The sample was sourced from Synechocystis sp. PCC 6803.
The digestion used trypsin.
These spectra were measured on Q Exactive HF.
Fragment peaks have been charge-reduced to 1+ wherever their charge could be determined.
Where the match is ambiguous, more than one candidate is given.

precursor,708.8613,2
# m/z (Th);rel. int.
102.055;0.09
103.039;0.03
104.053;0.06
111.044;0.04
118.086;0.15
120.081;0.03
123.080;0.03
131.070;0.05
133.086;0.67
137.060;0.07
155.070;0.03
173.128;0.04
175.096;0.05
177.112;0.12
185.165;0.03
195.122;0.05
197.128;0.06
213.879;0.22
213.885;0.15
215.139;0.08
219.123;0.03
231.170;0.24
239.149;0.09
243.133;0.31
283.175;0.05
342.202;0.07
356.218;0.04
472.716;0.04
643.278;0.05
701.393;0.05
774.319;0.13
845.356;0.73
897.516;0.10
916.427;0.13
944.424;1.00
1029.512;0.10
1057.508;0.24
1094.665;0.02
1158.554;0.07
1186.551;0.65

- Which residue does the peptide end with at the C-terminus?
  Residue: valine (V).

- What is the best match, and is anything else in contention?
  RGDNAEMAVIELV
Reliability: very high
Other contenders: -

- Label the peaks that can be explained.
  E immonium	102.055
M immonium	104.053
y1	118.086
internal-IE-CO	215.139
y2	231.170
internal-IE	243.133
y3-H2O	342.202
internal-IEL	356.218
b9²⁺	472.716
b6	643.278
b7	774.319
b8	845.356
a9	916.427
b9	944.424
a10	1029.512
b10	1057.508
a11	1158.554
b11	1186.551